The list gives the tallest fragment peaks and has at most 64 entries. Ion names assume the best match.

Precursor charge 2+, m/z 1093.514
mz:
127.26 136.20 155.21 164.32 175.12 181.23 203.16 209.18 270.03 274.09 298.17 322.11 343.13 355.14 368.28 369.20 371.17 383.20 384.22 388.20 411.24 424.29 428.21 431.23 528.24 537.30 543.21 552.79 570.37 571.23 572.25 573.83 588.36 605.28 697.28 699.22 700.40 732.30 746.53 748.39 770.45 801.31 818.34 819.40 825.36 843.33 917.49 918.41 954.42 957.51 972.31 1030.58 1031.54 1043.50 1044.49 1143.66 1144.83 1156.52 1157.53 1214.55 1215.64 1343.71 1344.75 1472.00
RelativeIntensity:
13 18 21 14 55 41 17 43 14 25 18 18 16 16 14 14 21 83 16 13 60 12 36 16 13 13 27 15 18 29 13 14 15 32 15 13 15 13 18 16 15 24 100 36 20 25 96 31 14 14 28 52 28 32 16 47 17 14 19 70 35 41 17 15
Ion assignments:
y3+ +NVR	388.20
y5+ +GC[+57.0215]	605.28
y8+ +GGV	818.34
y9+ +V	917.49
y10+ +I	1030.58
y11+ +L	1143.66
y12+ +A	1214.55
y13+ +E	1343.71
b2+ +AM	203.16
b4+ +AH	411.24
b5+ +C[+57.0215]	571.23
b8+ +GSQ	843.33
b9+ +E	972.31
b10+ +A	1043.50
b11+ +L	1156.52
y3-NH3+	371.17
y8-NH3+	801.31
b7-H2O+	697.28
b8-H2O+	825.36
b9-H2O+	954.42
a4+	383.20
a5+	543.21
y1+ or a2+	175.12
b3+ or y2+	274.09
b5+ M+1	572.25
y8+ M+1	819.40
y9+ M+1	918.41
y10+ M+1	1031.54
b10+ M+1	1044.49
y11+ M+1	1144.83
y12+ M+1	1215.64
y13+ M+1	1344.75
Likeliest peptide: AMAHC[+57.0215]GSQEALIVGGVGC[+57.0215]NVR (confidence 0.99)
Elemental formula: C88H148N30O29S3 | Theoretical neutral mass: 2185.0191 Da | Intensity explained: 67% | Protein match: tRNA N6-adenosine threonylcarbamoyltransferase (OSGEP, Q9NPF4) | Location: 248-268 | Species: Homo sapiens | Order not fixed by the main ion series: A1-M2, A3-H4, G6-Q8, G14-V16, G17-C18, N19-R21

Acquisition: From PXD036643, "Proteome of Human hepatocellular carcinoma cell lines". Source organism: Homo sapiens. Sample conditions: run type: fraction series; strain: HCCLM3; material: cultured cells; health: hepatocellular carcinoma; medium: DMEM with 10% fetal bovine serum; extract: whole-cell lysate tryptic peptides, high-pH reversed-phase fractionated; fraction: 4. Protein digestion was performed with trypsin. Acquisition: HCD on Q Exactive HF. Fragments were measured at unit resolution, so match them within 0.5 m/z.